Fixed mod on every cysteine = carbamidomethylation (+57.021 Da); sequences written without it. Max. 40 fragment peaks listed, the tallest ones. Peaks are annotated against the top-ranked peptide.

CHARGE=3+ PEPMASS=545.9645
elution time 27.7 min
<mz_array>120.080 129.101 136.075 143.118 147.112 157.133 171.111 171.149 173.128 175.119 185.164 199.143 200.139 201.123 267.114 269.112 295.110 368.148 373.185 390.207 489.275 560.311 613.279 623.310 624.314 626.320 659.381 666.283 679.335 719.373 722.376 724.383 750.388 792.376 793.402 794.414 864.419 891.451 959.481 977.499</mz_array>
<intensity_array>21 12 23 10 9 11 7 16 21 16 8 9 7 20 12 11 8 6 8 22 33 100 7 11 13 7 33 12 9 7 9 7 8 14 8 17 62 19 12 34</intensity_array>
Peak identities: y5 = 560.311, b8 = 864.419, b9 = 977.499, y6 = 659.381, y4 = 489.275, y3 = 390.207, y1 = 175.119, a2 = 171.149, b9-18 = 959.481, VA-28 internal = 143.118, b6 = 679.335, b14-18^2 = 722.376, b2 = 199.143, y3-17 = 373.185, VA internal = 171.111, y13^2 = 719.373
Call: VVLDHDANIVAVSQR (high)
Elemental formula: C70H118N22O23 | Calculated mass: 1634.8740 Da | Intensity explained: 57% | Bonds covered: 8 of 14 | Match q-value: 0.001 | Precursor neutral mass: 1634.872 Da | Peptide ends: one end was not made by the enzyme

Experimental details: The protease here was trypsin. Mass spectrometer Orbitrap Exploris 480, fragmentation HCD.